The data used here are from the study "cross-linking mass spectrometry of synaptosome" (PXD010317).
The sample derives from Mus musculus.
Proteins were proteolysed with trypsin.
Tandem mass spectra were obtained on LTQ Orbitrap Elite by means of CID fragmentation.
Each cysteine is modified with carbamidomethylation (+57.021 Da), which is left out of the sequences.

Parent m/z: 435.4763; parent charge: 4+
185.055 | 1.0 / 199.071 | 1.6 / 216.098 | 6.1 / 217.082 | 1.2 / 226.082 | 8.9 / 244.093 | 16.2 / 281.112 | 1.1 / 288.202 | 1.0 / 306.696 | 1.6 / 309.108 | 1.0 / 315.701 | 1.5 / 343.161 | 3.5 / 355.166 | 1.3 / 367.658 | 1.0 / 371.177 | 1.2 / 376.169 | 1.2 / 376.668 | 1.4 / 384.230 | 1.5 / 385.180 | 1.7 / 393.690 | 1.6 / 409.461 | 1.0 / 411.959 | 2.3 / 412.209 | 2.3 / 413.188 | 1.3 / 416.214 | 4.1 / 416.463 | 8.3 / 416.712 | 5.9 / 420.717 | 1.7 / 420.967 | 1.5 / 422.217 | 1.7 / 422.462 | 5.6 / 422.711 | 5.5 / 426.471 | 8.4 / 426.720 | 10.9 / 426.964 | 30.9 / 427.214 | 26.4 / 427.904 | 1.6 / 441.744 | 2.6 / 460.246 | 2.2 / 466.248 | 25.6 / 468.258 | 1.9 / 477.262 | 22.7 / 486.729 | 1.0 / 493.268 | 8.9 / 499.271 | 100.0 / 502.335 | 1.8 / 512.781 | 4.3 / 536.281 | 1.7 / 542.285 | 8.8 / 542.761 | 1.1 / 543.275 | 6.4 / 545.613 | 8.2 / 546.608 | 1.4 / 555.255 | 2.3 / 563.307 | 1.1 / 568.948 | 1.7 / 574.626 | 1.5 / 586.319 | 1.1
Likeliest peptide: NEVDRTAADHQTILR [99%]
Chemical formula: C71H119N25O26
Mass error: +0.2 ppm
Share of listed intensity explained: 57%
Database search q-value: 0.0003
Source protein: Potassium channel subfamily T member 1 (Kcnt1, Q6ZPR4)
Residues: 427-441
Taxon: Mus musculus
Observed mass: 1737.876 Da
Peak identities:
y13+++: 499.271
y12+++: 466.248
y8++: 477.262
b2: 244.093
b2-H2O: 226.082
y14+++: 542.285
a2: 216.098
y9++: 512.781
b3: 343.161
y7++: 441.744
b10++: 555.255
y8-H2O++: 468.258
y4: 502.335
b7-NH3++: 385.180
b7++: 393.690
y5-H2O++: 306.696
y11+++: 427.904
y6++: 384.230
y5++: 315.701
b11+++: 413.188
y10++: 563.307
y2: 288.202